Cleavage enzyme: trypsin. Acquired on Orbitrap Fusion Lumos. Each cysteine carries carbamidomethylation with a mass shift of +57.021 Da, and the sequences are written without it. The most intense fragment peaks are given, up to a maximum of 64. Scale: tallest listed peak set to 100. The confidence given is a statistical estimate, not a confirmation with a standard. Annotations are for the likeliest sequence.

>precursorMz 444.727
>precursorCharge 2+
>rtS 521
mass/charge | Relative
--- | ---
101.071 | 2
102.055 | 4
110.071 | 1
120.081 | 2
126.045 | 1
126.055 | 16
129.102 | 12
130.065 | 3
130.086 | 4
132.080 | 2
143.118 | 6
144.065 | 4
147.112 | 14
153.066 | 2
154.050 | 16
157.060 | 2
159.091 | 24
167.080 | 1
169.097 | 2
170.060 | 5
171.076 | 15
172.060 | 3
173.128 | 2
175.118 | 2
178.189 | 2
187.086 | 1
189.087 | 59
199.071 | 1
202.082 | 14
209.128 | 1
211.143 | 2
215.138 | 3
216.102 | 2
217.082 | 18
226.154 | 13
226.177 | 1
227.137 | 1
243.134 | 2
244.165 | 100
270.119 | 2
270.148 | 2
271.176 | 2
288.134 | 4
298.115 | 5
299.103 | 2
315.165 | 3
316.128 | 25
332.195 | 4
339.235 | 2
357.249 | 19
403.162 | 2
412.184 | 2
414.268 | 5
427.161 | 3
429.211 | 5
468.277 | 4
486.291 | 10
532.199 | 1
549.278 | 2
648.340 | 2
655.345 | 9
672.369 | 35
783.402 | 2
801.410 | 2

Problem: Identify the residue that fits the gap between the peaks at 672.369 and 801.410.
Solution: The observed gap, 129.041, agrees with the residue mass of glutamate (E), 129.043.

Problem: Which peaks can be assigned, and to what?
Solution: [(147.112, "y1"), (244.165, "y2"), (357.249, "y3"), (486.291, "y4"), (672.369, "y5"), (801.410, "y6"), (217.082, "b2"), (403.162, "b3"), (532.199, "b4"), (129.102, "y1-H2O"), (130.086, "y1-NH3"), (226.154, "y2-H2O"), (227.137, "y2-NH3"), (468.277, "y4-H2O"), (655.345, "y5-NH3"), (783.402, "y6-H2O"), (199.071, "b2-H2O"), (189.087, "a2"), (211.143, "internal LP"), (215.138, "internal EL-CO"), (243.134, "internal EL"), (288.134, "internal EW-CO"), (298.115, "internal EW-H2O"), (316.128, "internal EW"), (429.211, "internal WEL"), (102.055, "immonium E"), (159.091, "immonium W")]

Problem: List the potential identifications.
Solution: SEWELPK
Match probability: 0.99

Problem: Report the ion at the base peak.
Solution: Ion y2 is the peak at m/z 244.165: the last 2 residues (PK), charge 1+.

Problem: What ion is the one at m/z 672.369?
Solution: m/z 672.369 is identified as y5, representing the last 5 residues (WELPK), charge 1+.

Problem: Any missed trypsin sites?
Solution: Zero missed sites.

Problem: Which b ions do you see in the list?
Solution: b2, b3 and b4.